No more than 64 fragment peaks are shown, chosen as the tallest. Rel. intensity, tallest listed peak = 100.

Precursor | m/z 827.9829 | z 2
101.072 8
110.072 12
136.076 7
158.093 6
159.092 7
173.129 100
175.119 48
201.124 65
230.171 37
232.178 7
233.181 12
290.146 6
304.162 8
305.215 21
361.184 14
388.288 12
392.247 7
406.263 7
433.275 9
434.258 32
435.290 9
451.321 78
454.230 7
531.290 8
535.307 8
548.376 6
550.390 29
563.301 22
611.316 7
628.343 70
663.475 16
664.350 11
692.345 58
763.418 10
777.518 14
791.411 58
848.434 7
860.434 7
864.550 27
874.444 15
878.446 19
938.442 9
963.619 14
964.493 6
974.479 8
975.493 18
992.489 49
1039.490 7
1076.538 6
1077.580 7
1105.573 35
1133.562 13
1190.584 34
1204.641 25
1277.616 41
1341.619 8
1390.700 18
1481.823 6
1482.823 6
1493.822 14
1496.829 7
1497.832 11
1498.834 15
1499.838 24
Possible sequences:
1. (tmtpro)-EEEVSNLVK(tmtpro) - firm, 99%
Calculated mass: 1653.9434 Da
Intensity explained: 44%
Bonds covered: 8 of 8
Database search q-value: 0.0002
From protein: Peroxisomal trans-2-enoyl-CoA reductase (Pecr, Q99MZ7)
Protein positions: 84-92
Species: Mus musculus
Neutral mass: 1653.951 Da
Order not shown by the fragments: none
Interpreted peaks:
101.072 8 ?
110.072 12 ?
136.076 7 ?
158.093 6 ?
159.092 7 ?
173.129 100 ?
175.119 48 ?
201.124 65 ?
230.171 37 ?
232.178 7 ?
233.181 12 ?
290.146 6 ?
304.162 8 ?
305.215 21 whole tag
361.184 14 ?
388.288 12 ?
392.247 7 ?
406.263 7 a1
433.275 9 ?
434.258 32 b1
435.290 9 ?
451.321 78 y1
454.230 7 ?
531.290 8 ?
535.307 8 a2
548.376 6 ?
550.390 29 y2
563.301 22 b2
611.316 7 ?
628.343 70 ?
663.475 16 y3
664.350 11 a3
692.345 58 b3
763.418 10 a4
777.518 14 y4
791.411 58 b4
848.434 7 ?
860.434 7 b5-H2O
864.550 27 y5
874.444 15 ?
878.446 19 b5
938.442 9 ?
963.619 14 y6
964.493 6 a6
974.479 8 b6-H2O
975.493 18 ?
992.489 49 b6
1039.490 7 ?
1076.538 6 ?
1077.580 7 a7
1105.573 35 b7
1133.562 13 ?
1190.584 34 ?
1204.641 25 b8
1277.616 41 ?
1341.619 8 ?
1390.700 18 ?
1481.823 6 ?
1482.823 6 ?
1493.822 14 ?
1496.829 7 ?
1497.832 11 ?
1498.834 15 ?
1499.838 24 ?

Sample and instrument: Organism of origin: Mus musculus. Cleaved with trypsin. Setup: Orbitrap Exploris 480, HCD.